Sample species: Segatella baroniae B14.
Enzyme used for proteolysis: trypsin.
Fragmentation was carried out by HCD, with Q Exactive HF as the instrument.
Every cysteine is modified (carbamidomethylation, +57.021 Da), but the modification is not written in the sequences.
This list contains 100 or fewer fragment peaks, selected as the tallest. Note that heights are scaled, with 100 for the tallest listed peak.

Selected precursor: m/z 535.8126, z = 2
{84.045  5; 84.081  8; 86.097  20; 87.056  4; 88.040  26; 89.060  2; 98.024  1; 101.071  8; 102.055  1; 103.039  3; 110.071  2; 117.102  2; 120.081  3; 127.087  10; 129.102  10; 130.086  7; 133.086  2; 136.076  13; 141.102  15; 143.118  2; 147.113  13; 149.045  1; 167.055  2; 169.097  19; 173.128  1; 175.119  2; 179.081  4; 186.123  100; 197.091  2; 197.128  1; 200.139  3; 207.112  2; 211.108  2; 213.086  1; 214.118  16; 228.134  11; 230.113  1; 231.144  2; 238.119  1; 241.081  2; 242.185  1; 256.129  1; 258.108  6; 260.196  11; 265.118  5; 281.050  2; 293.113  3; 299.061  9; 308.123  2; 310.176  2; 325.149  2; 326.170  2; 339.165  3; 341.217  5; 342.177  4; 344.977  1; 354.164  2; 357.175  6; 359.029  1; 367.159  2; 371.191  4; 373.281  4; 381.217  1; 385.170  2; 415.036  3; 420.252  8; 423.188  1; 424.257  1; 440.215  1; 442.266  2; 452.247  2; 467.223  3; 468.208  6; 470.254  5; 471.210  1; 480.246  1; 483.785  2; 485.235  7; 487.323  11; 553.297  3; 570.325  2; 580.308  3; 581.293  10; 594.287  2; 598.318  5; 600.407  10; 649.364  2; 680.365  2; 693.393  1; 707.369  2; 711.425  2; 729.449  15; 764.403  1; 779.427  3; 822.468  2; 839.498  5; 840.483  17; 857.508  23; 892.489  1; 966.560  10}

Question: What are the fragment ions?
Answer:
* 84.045 = Imm-E-H2O
* 84.081 = Imm-K-NH3
* 86.097 = Imm-L/I
* 87.056 = a1+
* 101.071 = Imm-Q
* 102.055 = Imm-E
* 129.102 = y1-H2O+
* 130.086 = y1-NH3+
* 147.113 = y1+
* 186.123 = a2+
* 197.091 = b2-NH3+
* 200.139 = internal-VQ-CO
* 214.118 = b2+
* 228.134 = internal-VQ
* 230.113 = internal-QE-CO
* 242.185 = y2-H2O+
* 258.108 = internal-QE
* 260.196 = y2+
* 325.149 = b3-NH3+
* 339.165 = internal-VQE-H2O
* 341.217 = internal-INI
* 342.177 = b3+
* 357.175 = internal-VQE
* 371.191 = internal-QEI
* 373.281 = y3+
* 420.252 = y7-H2O++
* 485.235 = internal-QEIN
* 487.323 = y4+
* 600.407 = y5+
* 729.449 = y6+
* 839.498 = y7-H2O+
* 840.483 = y7-NH3+
* 857.508 = y7+

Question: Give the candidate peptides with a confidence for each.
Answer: NVQEINILK
Certainty: 99%

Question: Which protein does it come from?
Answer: Glycoside hydrolase, family 28 (PBR_0441, D8DUG1), residues 49 to 57.